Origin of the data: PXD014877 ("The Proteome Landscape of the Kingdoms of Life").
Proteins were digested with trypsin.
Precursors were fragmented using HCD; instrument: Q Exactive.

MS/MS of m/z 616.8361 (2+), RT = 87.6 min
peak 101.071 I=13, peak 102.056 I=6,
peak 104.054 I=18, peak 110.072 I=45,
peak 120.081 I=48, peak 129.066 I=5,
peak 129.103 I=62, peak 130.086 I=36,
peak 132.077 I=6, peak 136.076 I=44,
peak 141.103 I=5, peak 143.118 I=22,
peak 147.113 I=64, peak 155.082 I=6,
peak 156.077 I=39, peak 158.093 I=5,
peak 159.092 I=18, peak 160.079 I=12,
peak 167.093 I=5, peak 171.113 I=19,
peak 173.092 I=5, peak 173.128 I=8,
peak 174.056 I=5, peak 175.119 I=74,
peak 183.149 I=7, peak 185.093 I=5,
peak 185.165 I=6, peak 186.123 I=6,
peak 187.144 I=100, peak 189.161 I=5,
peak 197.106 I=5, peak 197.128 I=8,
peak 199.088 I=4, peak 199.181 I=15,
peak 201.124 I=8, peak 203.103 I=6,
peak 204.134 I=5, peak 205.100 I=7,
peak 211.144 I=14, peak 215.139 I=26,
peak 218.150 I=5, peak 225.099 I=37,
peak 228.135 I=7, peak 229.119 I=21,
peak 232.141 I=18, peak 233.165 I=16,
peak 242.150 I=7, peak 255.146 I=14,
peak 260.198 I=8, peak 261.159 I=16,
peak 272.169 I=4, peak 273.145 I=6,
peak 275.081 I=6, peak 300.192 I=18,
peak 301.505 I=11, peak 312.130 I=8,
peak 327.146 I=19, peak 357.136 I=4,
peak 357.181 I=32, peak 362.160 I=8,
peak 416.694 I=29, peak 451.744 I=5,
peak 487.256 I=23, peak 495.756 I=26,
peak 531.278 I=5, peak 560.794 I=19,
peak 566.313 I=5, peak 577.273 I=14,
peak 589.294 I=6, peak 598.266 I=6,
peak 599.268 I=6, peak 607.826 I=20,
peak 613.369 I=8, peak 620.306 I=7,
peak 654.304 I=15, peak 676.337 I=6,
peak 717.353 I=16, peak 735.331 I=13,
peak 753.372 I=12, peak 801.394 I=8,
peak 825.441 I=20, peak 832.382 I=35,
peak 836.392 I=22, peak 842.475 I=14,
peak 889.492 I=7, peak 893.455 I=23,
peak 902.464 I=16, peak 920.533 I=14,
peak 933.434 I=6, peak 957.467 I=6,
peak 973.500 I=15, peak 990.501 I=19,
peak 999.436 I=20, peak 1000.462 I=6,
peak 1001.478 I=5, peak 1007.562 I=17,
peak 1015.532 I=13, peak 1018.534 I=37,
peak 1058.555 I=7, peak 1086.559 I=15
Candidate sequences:
* TIELRPDW[Trp->Kynurenin]AK - high
Modifications: oxidation to kynurenine on W8; Molecular formula: C55H89N15O17; Calculated monoisotopic mass: 1231.6561 Da; Mass error: +1.3 ppm; Intensity explained: 27%; Backbone bonds with an ion: 6 of 9; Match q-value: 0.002; Source protein: Stress-induced-phosphoprotein 1 (STIP1, A0A8V0X7X7); Residues: 71-80; Order not fixed by the main ion series: L4-R5, P6-W8
Identified fragments: 102.056 imm. E | 129.103 y1-H2O+ | 130.086 y1-NH3+ | 147.113 y1+ | 159.092 imm. W | 187.144 a2+ | 197.128 b2-H2O+ | 201.124 y2-NH3+ | 215.139 b2+ | 218.150 y2+ | 566.313 y9++ | 607.826 precursor-H2O++ | 613.369 b5+ | 620.306 y5+ | 889.492 y7+ | 1015.532 b8+ | 1018.534 y8+ | 1086.559 b9+